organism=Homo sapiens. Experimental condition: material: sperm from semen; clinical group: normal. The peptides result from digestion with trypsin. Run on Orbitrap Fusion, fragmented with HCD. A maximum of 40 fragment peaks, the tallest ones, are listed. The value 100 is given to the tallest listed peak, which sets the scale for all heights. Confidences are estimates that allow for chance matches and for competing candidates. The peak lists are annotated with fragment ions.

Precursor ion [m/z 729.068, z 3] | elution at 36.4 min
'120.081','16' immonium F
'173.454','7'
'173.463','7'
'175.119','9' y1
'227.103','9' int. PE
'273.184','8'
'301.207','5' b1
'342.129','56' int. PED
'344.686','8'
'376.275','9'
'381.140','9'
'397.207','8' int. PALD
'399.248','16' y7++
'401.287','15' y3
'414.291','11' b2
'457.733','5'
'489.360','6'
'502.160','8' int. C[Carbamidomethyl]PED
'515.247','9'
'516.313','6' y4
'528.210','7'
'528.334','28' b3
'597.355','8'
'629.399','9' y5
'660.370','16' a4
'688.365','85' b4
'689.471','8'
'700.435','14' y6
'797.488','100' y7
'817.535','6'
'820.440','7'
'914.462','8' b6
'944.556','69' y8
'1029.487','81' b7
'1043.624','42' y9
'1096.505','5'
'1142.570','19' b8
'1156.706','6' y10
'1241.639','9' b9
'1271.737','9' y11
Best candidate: [TMT6plex]-AINC[Carbamidomethyl]PEDIVFPALDILR
Probability: 0.99
Alternatives: none found
Modifications: a TMT 6/10/11-plex tag on the N-terminus and carbamidomethylation on C4; Chemical formula: C96[13C]4H162N23[15N]O28S; Explained intensity: 86%; Bond coverage: 14 of 16; Protein match: Phospholipase A-2-activating protein (PLAA, Q9Y263); Organism: Homo sapiens